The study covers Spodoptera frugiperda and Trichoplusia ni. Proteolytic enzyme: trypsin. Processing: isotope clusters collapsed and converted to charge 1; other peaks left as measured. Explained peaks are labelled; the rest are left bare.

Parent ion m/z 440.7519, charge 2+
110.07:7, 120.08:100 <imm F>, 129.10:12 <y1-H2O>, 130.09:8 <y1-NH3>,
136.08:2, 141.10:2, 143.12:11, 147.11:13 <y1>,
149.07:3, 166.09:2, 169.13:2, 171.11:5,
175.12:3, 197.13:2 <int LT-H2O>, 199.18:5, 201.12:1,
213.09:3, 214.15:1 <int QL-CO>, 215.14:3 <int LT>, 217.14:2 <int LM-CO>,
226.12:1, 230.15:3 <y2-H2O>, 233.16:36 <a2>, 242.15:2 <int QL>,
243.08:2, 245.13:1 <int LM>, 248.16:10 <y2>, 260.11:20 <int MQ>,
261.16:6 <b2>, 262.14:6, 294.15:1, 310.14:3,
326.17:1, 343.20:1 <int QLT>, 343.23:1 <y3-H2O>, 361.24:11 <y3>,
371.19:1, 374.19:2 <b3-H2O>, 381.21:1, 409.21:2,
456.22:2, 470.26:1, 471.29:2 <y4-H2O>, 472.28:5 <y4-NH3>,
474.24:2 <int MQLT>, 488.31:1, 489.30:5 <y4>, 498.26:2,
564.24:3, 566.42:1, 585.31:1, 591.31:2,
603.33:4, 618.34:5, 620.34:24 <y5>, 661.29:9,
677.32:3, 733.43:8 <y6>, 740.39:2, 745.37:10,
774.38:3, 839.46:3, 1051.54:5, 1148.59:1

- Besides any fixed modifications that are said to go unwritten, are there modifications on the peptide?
  No, none to report.

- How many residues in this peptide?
  The peptide is 7 residues long.

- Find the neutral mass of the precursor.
  With 1.00728 as the proton mass, (m/z − 1.00728) × 2 = 879.489 Da.

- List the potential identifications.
  FLMQLTK
Confidence: firm, 99%
Close rivals: none

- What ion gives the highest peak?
  The signal at m/z 120.08 corresponds to imm F, namely the immonium ion of phenylalanine.

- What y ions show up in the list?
  y1, y2, y3, y4, y5 and y6.

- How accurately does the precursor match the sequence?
  m/z (calc) = 440.7517; error = +0.5 ppm.